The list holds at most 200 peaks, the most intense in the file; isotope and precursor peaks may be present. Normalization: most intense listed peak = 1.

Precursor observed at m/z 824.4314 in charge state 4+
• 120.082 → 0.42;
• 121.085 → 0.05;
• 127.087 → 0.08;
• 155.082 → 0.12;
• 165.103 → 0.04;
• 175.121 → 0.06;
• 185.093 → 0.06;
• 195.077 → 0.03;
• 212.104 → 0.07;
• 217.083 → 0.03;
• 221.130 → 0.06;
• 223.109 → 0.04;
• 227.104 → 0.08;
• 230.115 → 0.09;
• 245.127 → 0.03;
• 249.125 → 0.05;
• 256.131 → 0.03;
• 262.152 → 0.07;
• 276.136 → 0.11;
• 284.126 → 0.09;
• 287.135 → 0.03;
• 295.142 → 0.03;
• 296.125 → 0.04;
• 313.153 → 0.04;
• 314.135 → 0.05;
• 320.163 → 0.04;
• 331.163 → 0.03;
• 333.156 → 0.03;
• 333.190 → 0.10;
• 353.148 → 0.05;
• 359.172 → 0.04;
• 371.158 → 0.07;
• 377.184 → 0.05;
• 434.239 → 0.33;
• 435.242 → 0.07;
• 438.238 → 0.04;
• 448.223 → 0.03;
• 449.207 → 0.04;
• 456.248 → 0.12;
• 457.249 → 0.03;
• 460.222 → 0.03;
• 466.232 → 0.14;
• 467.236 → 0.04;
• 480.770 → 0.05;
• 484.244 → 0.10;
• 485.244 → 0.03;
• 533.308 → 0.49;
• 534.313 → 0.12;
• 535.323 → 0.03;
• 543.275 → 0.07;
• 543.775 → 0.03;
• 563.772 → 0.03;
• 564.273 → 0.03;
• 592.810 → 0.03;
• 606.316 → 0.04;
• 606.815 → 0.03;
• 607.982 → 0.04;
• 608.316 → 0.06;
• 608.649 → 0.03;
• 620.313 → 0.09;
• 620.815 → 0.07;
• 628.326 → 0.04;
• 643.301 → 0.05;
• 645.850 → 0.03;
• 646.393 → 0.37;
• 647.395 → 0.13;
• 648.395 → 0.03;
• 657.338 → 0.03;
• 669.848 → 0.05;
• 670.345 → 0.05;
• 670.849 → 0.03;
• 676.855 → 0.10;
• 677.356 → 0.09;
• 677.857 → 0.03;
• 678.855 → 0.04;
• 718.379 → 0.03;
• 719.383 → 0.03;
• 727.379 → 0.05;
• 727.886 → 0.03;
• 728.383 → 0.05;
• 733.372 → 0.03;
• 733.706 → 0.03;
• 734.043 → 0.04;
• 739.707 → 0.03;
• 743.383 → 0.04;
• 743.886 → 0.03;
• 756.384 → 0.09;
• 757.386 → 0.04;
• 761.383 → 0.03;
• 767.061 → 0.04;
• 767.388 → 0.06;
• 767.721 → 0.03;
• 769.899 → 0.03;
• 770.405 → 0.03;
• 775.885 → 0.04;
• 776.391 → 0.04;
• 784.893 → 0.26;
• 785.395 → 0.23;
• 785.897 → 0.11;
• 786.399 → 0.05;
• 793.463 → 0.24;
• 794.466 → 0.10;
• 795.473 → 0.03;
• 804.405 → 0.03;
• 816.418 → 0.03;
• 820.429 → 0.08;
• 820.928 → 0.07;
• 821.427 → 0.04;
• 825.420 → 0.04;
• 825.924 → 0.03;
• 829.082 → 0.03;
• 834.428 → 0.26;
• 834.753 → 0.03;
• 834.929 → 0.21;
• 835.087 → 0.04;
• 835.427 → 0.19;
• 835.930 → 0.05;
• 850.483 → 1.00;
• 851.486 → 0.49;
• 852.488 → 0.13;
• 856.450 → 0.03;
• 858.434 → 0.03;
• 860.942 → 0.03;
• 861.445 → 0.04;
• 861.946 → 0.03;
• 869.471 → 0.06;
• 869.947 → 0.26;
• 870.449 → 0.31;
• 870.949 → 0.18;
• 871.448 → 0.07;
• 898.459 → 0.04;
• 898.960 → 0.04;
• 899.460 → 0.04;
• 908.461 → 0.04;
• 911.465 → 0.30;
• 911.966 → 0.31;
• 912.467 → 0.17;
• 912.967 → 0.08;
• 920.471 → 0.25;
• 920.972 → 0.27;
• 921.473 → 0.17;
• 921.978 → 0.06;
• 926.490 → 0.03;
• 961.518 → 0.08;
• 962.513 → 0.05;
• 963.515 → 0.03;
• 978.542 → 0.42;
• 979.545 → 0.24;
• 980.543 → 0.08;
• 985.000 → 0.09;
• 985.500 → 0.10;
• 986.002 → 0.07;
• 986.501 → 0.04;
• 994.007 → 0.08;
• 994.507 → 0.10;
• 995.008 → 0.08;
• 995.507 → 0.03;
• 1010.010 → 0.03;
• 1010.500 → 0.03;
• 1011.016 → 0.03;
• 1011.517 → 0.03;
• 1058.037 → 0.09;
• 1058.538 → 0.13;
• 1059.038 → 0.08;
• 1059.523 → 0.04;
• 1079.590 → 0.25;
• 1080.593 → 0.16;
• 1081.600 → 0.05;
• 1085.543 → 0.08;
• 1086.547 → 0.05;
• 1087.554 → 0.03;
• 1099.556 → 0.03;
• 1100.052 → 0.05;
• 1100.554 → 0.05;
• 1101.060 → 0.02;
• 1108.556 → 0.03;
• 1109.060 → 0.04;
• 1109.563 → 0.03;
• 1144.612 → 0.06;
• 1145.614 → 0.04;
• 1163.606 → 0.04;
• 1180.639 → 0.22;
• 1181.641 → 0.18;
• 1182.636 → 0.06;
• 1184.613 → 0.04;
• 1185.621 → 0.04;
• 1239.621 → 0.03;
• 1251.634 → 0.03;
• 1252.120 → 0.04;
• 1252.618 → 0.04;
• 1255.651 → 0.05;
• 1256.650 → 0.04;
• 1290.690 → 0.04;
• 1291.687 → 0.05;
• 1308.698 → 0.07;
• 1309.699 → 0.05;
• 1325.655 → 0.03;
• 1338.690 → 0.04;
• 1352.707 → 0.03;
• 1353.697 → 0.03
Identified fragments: Imm-F (120.082) | Imm-F M+1 (121.085) | a2 (127.087) | b2 (155.082) | y1 (175.121) | internal-QT-H2O (212.104) | internal-ES (217.083) | internal-TF-CO (221.130) | internal-PE (227.104) | internal-QT (230.115) | y2-NH3 (245.127) | internal-TF (249.125) | a3 (256.131) | y2 (262.152) | internal-FQ (276.136) | b3 (284.126) | internal-TQG (287.135) | internal-PES-H2O (296.125) | internal-QTT-H2O (313.153) | internal-PES (314.135) | internal-ATF (320.163) | internal-QTT (331.163) | internal-QGF (333.156) | y3 (333.190) | b4-H2O (353.148) | internal-TFQ-H2O (359.172) | b4 (371.158) | internal-TFQ (377.184) | y4 (434.239) | y4 M+1 (435.242) | internal-ATFQ (448.223) | a5 (456.248) | a5 M+1 (457.249) | b5-H2O (466.232) | b5-H2O M+1 (467.236) | y9-H2O^2 (480.770) | b5 (484.244) | b5 M+1 (485.244) | y5 (533.308) | y5 M+1 (534.313) | b11^2 (563.772) | b11^2 M+1 (564.273) | b12^2 (620.313) | b12^2 M+1 (620.815) | internal-PVGHHD (643.301) | y12-H2O^2 (645.850) | y6 (646.393) | y6 M+1 (647.395) | y6 M+2 (648.395) | b13^2 (676.855) | b13^2 M+1 (677.356) | b13^2 M+2 (677.857) | b14-H2O^2 (718.379) | b8-H2O (719.383) | b14^2 (727.379) | b14^2 M+1 (727.886) | y13^2 (728.383) | y14-H2O^2 (769.899) | y14-H2O^2 M+1 (770.405) | b15-H2O^2 (775.885) | b15-H2O^2 M+1 (776.391) | b15^2 (784.893) | b15^2 M+1 (785.395) | b15^2 M+2 (785.897) | b15^2 M+3 (786.399) | y7 (793.463) | y7 M+1 (794.466) | y7 M+2 (795.473) | b16^2 (834.428) | b16^2 M+1 (834.929) | b16^2 M+2 (835.427) | b16^2 M+3 (835.930) | y8 (850.483) | y8 M+1 (851.486) | y8 M+2 (852.488) | b17-H2O^2 (860.942) | b17-H2O^2 M+1 (861.445) | b17-H2O^2 M+2 (861.946) | b17^2 (869.947) | b17^2 M+1 (870.449) | b17^2 M+2 (870.949) | b17^2 M+3 (871.448) | b18-H2O^2 (911.465) | b18-H2O^2 M+1 (911.966) | b18-H2O^2 M+2 (912.467) | b18-H2O^2 M+3 (912.967) | b18^2 (920.471) | b18^2 M+1 (920.972) | b18^2 M+2 (921.473) | b18^2 M+3 (921.978) | y9-NH3 (961.518) | y9 (978.542) | y9 M+1 (979.545) | y9 M+2 (980.543) | b19-H2O^2 (985.000) | b19-H2O^2 M+1 (985.500) | b19-H2O^2 M+2 (986.002) | b19-H2O^2 M+3 (986.501) | b19^2 (994.007) | b19^2 M+1 (994.507) | b19^2 M+2 (995.008) | b19^2 M+3 (995.507) | b20^2 (1058.037) | b20^2 M+1 (1058.538) | b20^2 M+2 (1059.038) | y10 (1079.590) | y10 M+1 (1080.593) | y10 M+2 (1081.600) | b21-H2O^2 (1099.556) | b21-NH3^2 (1100.052) | b21-NH3^2 M+1 (1100.554) | b21-NH3^2 M+2 (1101.060) | b21^2 (1108.556) | b21^2 M+1 (1109.060) | b21^2 M+2 (1109.563) | y11-NH3 (1163.606) | y11 (1180.639) | y11 M+1 (1181.641) | y11 M+2 (1182.636) | b12 (1239.621) | b24^2 (1251.634) | y12-H2O (1290.690) | y12-H2O M+1 (1291.687) | y12 (1308.698) | y12 M+1 (1309.699) | b13 (1352.707)
Peptide: GPESLPVGHHDIITDVATFQTTQGFIVTASR [firm, 99%]
Chemical formula: C146H228N40O47 | Precursor error: +8.6 ppm | Explained intensity: 83% | Protein match: Phosphoinositide 3-kinase regulatory subunit 4 (PIK3R4, Q99570) | Taxon: Homo sapiens | Measured neutral mass: 3293.696 Da

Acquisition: Sample species: Homo sapiens. Proteins were subjected to digestion with trypsin. Method used for fragmentation: HCD.